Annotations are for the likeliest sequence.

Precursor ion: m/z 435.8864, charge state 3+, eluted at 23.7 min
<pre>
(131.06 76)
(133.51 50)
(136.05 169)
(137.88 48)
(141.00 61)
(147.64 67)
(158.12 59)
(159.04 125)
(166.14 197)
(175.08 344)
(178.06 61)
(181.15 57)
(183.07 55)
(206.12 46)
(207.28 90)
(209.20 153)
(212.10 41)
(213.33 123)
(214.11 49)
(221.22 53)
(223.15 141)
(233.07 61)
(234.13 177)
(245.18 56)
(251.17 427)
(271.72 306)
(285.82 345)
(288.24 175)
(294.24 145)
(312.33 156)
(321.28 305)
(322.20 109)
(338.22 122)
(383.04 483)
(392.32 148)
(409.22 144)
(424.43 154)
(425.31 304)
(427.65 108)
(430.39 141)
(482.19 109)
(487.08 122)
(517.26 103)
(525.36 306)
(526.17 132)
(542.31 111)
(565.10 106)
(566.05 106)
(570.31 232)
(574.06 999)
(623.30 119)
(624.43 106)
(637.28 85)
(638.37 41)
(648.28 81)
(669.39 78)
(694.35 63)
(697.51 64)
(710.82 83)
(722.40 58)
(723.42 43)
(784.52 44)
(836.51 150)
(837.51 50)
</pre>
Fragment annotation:
175.08 → y1
338.22 → y2
409.22 → y3
637.28 → y5
294.24 → b2
147.64 → b2^2
221.22 → b3^2
570.31 → b4
285.82 → b4^2
669.39 → b5
392.32 → b6^2
158.12 → y1-NH3
542.31 → a4
136.05 → imm Y
638.37 → y5+i
Potential peptides:
1. HRFEVNNAYR	high, 99%
Formula: C57H84N20O16
Precursor mass error: -0.0 ppm
Share of listed intensity explained: 23%
Bond coverage: 8 of 9
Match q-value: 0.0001
Taxon: Mycolicibacterium smegmatis
Neutral mass: 1304.637 Da

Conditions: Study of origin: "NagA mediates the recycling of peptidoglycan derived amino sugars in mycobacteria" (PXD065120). Species of origin: Mycolicibacterium smegmatis. The sample was digested using trypsin. Instrument for these spectra: Orbitrap Fusion. Fragment masses are of low resolution, good to about 0.5 m/z.